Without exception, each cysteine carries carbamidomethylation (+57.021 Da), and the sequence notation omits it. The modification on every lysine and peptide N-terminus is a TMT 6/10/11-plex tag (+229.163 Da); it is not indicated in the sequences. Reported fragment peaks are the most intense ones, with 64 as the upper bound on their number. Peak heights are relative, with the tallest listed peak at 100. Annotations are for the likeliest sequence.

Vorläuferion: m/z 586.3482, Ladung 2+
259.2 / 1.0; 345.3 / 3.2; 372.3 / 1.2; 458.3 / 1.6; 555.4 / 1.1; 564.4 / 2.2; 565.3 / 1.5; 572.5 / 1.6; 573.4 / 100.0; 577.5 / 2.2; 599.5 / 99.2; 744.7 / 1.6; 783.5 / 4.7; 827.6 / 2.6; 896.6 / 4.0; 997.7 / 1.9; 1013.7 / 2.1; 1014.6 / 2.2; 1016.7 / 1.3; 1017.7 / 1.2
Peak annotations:
  599.5 y5
  827.6 y7 +ID
  345.3 b1 +D
  458.3 b2 +I
  573.4 b3 +D
  783.5 b5 +PI
  896.6 b6 +I
  997.7 b7 +T
  555.4 b3-H2O
  577.5 prec-H2O 2+
Peptide candidates:
1. DIDPIITR (99%)
PTMs: only the fixed ones
Calculated monoisotopic mass: 1170.6811 Da
Error: +0.6 ppm
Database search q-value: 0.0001
Protein match: Integrator complex subunit 2 (INTS2, Q9H0H0)
Location: 1142-1149
Protein's organism: Homo sapiens

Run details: Derived from Homo sapiens. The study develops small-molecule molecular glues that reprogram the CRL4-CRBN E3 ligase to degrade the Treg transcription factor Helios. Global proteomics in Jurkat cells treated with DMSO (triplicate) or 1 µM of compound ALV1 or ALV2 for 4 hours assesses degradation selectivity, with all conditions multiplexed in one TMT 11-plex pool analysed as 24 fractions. Recorded for this sample: run type: fraction series; strain: Jurkat; material: cells; health: T-cell acute lymphoblastic leukemia cell line; time: 4 hours; tmt channels: vehicle (DMSO) x3, ALV1 1 µM, ALV2 1 µM; fraction: 17. The proteins were cleaved with trypsin. Recorded with CID fragmentation (instrument: Orbitrap Fusion Lumos). Low-resolution MS/MS; allow 0.5 m/z on fragment masses.